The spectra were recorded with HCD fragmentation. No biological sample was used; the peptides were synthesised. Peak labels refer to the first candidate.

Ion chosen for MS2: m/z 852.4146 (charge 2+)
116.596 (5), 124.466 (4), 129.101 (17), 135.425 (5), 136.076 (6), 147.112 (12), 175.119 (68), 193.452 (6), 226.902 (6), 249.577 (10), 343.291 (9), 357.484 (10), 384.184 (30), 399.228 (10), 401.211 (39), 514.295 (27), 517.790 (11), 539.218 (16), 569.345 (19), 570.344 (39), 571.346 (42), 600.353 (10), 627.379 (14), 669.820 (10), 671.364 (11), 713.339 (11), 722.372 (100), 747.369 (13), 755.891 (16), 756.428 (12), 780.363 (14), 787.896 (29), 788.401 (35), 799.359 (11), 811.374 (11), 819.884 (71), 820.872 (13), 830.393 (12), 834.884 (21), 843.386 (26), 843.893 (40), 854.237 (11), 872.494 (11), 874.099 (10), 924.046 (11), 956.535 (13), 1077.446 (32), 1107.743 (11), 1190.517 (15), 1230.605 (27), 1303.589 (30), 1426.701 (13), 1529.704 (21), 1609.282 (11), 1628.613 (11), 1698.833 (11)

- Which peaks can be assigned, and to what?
  722.37: y12++; 175.12: y1; 843.89: parent-NH3++; 401.21: y3; 1077.45: b9; 1303.59: b11; 384.18: y3-NH3; 1230.61: y10; 514.30: y4; 1529.70: b13; 539.22: b9++; 1190.52: b10; 627.38: y5; 956.54: y8; 1426.70: y12-NH3; 756.43: y6

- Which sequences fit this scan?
  MEGRNC[Carbamidomethyl]TVEILPER (99%)

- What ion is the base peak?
  The peak at m/z 722.372 is assigned to y12++, which represents the last 12 residues (GRNCTVEILPER), charge 2+.